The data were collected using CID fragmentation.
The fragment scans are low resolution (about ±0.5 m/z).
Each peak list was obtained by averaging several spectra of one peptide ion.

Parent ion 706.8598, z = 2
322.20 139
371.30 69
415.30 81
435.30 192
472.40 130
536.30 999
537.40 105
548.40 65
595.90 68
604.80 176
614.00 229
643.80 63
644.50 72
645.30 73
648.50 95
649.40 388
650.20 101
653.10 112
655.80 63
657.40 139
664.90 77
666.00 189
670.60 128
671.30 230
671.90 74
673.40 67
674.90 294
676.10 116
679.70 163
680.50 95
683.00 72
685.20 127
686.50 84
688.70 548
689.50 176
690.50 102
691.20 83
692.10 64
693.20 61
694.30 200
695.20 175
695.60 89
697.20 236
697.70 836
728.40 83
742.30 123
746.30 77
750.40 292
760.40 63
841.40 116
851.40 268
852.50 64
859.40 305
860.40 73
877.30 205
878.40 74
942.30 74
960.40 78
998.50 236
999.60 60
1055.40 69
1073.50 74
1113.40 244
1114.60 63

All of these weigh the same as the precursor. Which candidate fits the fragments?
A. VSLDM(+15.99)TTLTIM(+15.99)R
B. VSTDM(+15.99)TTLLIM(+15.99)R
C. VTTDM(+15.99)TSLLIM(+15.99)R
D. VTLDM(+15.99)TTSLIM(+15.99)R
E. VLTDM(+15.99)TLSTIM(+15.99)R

The answer is A. b and y ions matched to peaks: 12 for A, 5 for B, 5 for C, 4 for D and 5 for E.

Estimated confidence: 99%
Marked peaks: 322.20 y2, 415.30 b4, 435.30 y3, 536.30 y4, 537.40 y4 M+1, 614.00 y10^2+, 645.30 b6-H2O, 649.40 y5, 657.40 y11^2+, 697.70 prec-H2O^2+, 746.30 b7-H2O, 750.40 y6, 851.40 y7, 852.50 y7 M+1, 859.40 b8-H2O, 860.40 b8-H2O M+1, 877.30 b8, 878.40 b8 M+1, 960.40 b9-H2O, 998.50 y8, 999.60 y8 M+1, 1073.50 b10-H2O, 1113.40 y9, 1114.60 y9 M+1